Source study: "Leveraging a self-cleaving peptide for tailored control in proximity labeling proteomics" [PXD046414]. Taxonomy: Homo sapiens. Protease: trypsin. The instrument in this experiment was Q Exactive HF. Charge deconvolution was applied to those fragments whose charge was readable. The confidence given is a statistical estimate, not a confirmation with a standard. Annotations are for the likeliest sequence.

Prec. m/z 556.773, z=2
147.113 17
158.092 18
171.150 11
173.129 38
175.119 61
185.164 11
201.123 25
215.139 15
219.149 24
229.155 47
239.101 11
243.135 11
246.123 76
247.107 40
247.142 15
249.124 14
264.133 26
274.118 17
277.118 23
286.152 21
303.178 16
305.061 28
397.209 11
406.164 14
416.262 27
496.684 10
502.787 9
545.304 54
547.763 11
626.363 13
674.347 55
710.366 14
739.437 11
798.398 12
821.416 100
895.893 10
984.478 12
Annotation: 158.09 y1-NH3, 175.12 y1, 215.14 internal-EI-CO, 243.14 internal-EI, 249.12 internal-FE-CO, 264.13 a2, 274.12 b2-H2O, 277.12 internal-FE, 286.15 y2-NH3, 303.18 y2, 406.16 internal-FEE, 416.26 y3, 545.30 y4, 547.76 parent-H2O^2, 674.35 y5, 821.42 y6, 984.48 y7
Match: QYFEEIQR (99%)
PTMs: none | Elemental formula: C50H73N13O16 | Theoretical neutral mass: 1111.5298 Da | Bonds covered: 7 of 7 | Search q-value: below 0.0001 | Stretches of unproven order: none